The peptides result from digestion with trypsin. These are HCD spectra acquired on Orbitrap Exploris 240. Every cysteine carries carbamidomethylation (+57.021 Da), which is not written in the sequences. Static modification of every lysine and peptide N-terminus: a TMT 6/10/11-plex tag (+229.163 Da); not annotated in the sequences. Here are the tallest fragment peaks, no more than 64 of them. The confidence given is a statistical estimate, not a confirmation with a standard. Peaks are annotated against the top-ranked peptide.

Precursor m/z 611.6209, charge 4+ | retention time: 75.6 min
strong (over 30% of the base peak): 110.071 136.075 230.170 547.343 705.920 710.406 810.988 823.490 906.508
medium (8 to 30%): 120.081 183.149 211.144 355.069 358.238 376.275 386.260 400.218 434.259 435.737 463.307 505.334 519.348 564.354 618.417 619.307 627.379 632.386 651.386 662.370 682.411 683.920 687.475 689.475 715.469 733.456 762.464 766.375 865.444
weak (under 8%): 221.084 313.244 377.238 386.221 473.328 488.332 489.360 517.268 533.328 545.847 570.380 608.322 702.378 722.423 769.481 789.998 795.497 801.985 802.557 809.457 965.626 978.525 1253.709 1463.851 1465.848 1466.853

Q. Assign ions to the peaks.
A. y1 +K (376.275); y2 +S (463.307); y3 +T (564.354); y4 +S (651.386); y5 +A (722.423); y6 +S (809.457); y7 +P (906.508); y8 2+ +K (632.386); y9 2+ +F (705.920); y10 2+ +L (762.464); y11 2+ +P (810.988); b1 +F (377.238); b2 +G (434.259); b3 +L (547.343); b4 +Y (710.406); b5 +L (823.490); b9 2+ (769.481); y11-H2O 2+ (801.985); a3 (519.348); a4 (682.411); a5 (795.497); internal LP-CO (183.149); internal LP (211.144); internal FK (505.334); internal LFK (618.417); internal PLFK (715.469); imm F (120.081); imm Y (136.075); cleaved tag (230.170)

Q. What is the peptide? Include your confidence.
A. FGLYLPLFKPSASTSK - 99%
Further peaks fit a co-eluting peptide: ADVFHAYLSLLK (3+), giving y2 (489.360); b4 (662.370); y4 (689.475); y5 (802.557); y6 (965.626)